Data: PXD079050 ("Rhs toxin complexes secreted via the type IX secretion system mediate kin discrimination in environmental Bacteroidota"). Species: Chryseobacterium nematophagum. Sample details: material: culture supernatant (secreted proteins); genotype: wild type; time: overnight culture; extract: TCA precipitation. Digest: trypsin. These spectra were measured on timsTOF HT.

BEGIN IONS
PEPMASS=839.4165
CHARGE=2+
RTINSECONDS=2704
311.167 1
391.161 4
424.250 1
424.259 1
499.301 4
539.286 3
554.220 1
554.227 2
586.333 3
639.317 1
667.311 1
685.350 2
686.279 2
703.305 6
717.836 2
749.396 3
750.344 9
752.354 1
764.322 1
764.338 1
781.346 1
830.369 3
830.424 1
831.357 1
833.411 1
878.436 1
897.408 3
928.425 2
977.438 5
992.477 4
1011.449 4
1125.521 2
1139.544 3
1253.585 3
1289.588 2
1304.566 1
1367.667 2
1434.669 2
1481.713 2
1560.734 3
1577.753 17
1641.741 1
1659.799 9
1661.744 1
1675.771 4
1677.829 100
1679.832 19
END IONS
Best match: VPNLN(+0.98)FNEYSPINR (85%)
Modifications: deamidation on N5
Precursor error: +1.6 ppm
Intensity explained: 53%
Cleavages seen: 9 of 13
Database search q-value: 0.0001
Protein: Alpha/beta hydrolase (D1632_03905, A0A3M7LG72)
Residues the ladder does not order: V1-P2, P11-R14
Fragment annotation: 1677.829 parent, 499.301 y4, 992.477 y8, 1139.544 y9, 749.396 y6, 586.333 y5, 539.286 b5, 1560.734 y13-H2O, 1481.713 y12, 1367.667 y11, 424.259 b4, 830.424 parent-H2O^2+, 311.167 b3, 878.436 y7